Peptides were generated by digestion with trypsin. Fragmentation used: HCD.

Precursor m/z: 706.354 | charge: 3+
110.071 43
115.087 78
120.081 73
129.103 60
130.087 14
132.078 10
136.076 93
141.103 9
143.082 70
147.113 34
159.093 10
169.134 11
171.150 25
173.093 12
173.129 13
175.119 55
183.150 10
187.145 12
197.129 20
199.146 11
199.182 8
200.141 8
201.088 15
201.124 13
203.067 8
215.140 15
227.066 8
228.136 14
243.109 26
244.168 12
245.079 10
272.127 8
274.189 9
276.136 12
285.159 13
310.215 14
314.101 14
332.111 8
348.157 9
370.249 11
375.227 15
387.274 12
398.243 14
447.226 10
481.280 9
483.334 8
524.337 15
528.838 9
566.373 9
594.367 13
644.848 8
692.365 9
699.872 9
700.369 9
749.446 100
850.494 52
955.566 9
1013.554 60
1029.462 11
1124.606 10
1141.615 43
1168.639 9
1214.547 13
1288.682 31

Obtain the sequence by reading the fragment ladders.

The precursor at m/z 706.354 with charge 3+ has a neutral mass of 2116.040 Da.

The y ladder begins at 19.018 (water plus a proton) and is read from the C-terminus:
y1 175.119: +156.101 = R
y2 274.189: +99.070 = V
y3 387.274: +113.085 = L/I
y4 524.337: +137.063 = H
y6 749.446: +225.109 = perhaps P + Q (order unknown)
y7 850.494: +101.048 = T
y8 1013.554: +163.060 = Y
y9 1141.615: +128.061 = Q
y10 1288.682: +147.067 = F
Difference between MH+ and the last y ion: 828.37 = an unresolved gap

The b series is read from the N-terminus and starts from a proton (1.007):
b2 143.082: +142.075 = tentatively A + A
b3 272.127: +129.045 = E

The complement of y 1288.682 lies 557.25 from b 272.127: an unresolved gap

Sequence with mass gaps: [142.075]E[557.25]FQYT[225.109]HLVR. Read L as L or I.

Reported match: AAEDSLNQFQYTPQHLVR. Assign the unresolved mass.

142.075 Da is AA, whose residues add up to 142.074.
557.25 Da is DSLNQ, whose residues add up to 557.245.
225.109 Da is PQ, whose residues add up to 225.111.
Its calculated mass is 2116.034 Da, and the precursor gives 2116.040.

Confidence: 99%
Peak annotations:
mz,ion
175.119,y(1)
274.189,y(2)
387.274,y(3)
524.337,y(4)
749.446,y(6)
375.227,y(6)^2+
850.494,y(7)
1013.554,y(8)
1141.615,y(9)
1288.682,y(10)
644.848,y(10)^2+
143.082,b(2)
272.127,b(3)
370.249,y(3)-NH3
1124.606,y(9)-NH3
699.872,y(11)-H2O^2+
700.369,y(11)-NH3^2+
115.087,a(2)
173.093,int(AE-CO)
173.129,int(SL-CO)
200.141,int(LN-CO)
201.088,int(AE)
201.124,int(SL)
203.067,int(DS)
227.066,int(ED-H2O)
228.136,int(LN)
243.109,int(NQ)
245.079,int(ED)
276.136,int(QF)
314.101,int(EDS-H2O)
332.111,int(EDS)
110.071,imm H
120.081,imm F
136.076,imm Y